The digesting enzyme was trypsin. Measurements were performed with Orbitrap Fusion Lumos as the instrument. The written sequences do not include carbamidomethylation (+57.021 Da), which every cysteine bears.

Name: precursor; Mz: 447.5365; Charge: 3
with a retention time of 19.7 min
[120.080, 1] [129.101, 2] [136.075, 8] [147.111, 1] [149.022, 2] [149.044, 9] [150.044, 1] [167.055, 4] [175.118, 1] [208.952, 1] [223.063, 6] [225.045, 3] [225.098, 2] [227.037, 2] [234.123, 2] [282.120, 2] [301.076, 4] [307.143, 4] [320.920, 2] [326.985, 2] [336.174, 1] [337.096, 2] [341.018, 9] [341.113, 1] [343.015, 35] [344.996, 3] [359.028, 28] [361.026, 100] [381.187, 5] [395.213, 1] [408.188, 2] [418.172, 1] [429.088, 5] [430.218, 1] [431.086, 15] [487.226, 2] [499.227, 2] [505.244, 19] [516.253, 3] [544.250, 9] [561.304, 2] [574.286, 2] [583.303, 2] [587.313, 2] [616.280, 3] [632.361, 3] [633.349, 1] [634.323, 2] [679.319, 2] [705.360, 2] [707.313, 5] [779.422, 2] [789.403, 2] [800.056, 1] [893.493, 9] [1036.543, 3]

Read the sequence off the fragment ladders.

For the precursor at m/z 447.5365 in charge state 3+, the neutral mass is 1339.588 Da.

y ladder (C-terminus first), start = water + proton (19.018):
y1 147.111: +128.093 = K
y2 307.143: +160.032 = C(+57.02)
y3 408.188: +101.045 = T
y4 505.244: +97.056 = P
Going from the last y ion to the whole peptide (MH+): 835.35 = an unresolved gap

b series, reading in from the N-terminus, initial value a proton (1.007):
b2 225.098: +224.091 = a gap that fits H + S (order open)
b3 282.120: +57.022 = G
b4 381.187: +99.067 = V
b5 544.250: +163.063 = Y
b6 707.313: +163.063 = Y

Given the precursor mass, the b ion at 707.313 and the y ion at 505.244 break bonds that are 129.05 apart: E

Result: <224.091>GVYYEPTCK, incomplete where a mass is shown.

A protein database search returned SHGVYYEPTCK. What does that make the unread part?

224.091: SH, 224.091 by calculation
The peptide's calculated mass is 1339.587 Da.

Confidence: 0.99
Annotation: 505.244 is y4; 544.250 is b5; 136.075 is immonium Y; 707.313 is b6; 381.187 is b4; 307.143 is y2; 616.280 is y5-H2O; 516.253 is a5; 408.188 is y3; 225.098 is b2; 282.120 is b3; 129.101 is y1-H2O; 487.226 is y4-H2O; 679.319 is a6; 147.111 is y1